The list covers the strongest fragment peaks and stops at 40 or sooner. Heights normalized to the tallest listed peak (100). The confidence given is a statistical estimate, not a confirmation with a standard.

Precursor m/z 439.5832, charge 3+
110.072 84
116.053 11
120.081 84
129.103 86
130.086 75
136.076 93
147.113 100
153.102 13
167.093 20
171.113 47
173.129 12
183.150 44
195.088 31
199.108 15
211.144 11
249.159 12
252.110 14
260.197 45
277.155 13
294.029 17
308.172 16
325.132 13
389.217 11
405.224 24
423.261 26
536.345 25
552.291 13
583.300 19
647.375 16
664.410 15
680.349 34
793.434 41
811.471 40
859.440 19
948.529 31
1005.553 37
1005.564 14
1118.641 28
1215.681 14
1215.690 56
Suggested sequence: TPLGHFQLYLK
Probability: 99%
Modifications: none
Monoisotopic mass: 1315.7289 Da
Intensity explained: 86%
Bond coverage: 10 of 10
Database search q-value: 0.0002
Annotated peaks: imm H 110.072 | imm F 120.081 | y1-H2O 129.103 | y1-NH3 130.086 | imm Y 136.076 | y1 147.113 | GH-CO internal 167.093 | a2 171.113 | PL-CO internal 183.150 | GH internal 195.088 | b2 199.108 | PL internal 211.144 | LY-CO internal 249.159 | y2 260.197 | LY internal 277.155 | LGH internal 308.172 | FQL internal 389.217 | PLGH internal 405.224 | y3 423.261 | y4 536.345 | PLGHF internal 552.291 | y5-NH3 647.375 | y5 664.410 | PLGHFQ internal 680.349 | y6 811.471 | y7 948.529 | y8 1005.553 | y9 1118.641 | y10 1215.690

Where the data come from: Protease for the digest: trypsin. Spectrometer: Orbitrap Fusion. The software merged each recognised isotope cluster into one peak at charge 1.